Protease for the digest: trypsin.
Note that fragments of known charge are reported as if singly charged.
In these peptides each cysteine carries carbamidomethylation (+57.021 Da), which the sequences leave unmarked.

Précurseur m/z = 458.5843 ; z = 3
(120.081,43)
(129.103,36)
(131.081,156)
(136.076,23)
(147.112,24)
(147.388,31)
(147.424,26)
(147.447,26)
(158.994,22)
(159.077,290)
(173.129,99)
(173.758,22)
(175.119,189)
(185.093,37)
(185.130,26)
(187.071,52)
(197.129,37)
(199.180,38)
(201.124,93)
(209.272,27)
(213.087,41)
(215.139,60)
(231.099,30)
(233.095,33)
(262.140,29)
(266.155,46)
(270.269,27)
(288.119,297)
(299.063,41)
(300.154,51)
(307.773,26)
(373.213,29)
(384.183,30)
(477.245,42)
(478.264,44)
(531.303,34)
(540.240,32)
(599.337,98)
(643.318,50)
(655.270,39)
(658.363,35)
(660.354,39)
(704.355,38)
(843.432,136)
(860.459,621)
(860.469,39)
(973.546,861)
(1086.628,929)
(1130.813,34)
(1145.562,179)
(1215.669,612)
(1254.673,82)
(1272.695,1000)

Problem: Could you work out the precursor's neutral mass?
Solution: 1372.731 Da; that is (m/z − 1.00728) times 3.

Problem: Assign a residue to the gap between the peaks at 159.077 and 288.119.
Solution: The gap equals 129.042 and corresponds to glutamate (E), which has a residue mass of 129.043.

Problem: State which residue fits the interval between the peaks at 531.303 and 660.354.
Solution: The spacing of 129.051 matches glutamate (E), whose residue mass is 129.043.

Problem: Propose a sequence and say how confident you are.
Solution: TGEIISIEEARR
Certainty: 99%
Other possibilities: none found

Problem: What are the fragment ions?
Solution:
131.08: a2
159.08: b2
173.13: int. IS-CO
175.12: y1
187.07: int. GE
201.12: int. IS
266.16: y4++
288.12: b3
300.15: int. GEI
478.26: y8-H2O++
531.30: y4
599.34: y10-H2O++
643.32: y5-NH3
660.35: y5
860.46: y7
973.55: y8
1086.63: y9
1215.67: y10
1254.67: y11-H2O
1272.70: y11

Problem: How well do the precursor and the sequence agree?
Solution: Using the theoretical m/z of 458.5843, one obtains an error of 0.0 ppm.